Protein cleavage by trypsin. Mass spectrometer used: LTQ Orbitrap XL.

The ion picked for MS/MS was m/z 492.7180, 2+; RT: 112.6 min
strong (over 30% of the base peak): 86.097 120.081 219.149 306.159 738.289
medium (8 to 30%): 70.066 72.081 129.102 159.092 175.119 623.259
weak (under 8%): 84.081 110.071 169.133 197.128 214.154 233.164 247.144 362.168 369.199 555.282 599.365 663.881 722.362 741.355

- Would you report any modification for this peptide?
  None to report.

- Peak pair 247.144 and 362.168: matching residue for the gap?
  The separation is 115.024, consistent with aspartate (D) at residue mass 115.027.

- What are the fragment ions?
  72.08: imm V
120.08: imm F
175.12: y1
219.15: a2
247.14: b2
306.16: y2
362.17: b3
623.26: y5
738.29: y6

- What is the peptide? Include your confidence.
  FVDMADMR
Confidence: 99%

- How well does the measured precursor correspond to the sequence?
  With a calculated m/z of 492.7175, the error comes to +1.0 ppm.

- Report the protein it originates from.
  S-ureidoglycine aminohydrolase (allE, Q88H35), residues 181 to 188.

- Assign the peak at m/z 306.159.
  Peak m/z 306.159 -> y2: the last 2 residues (MR), charge 1+.

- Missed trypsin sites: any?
  No site was missed.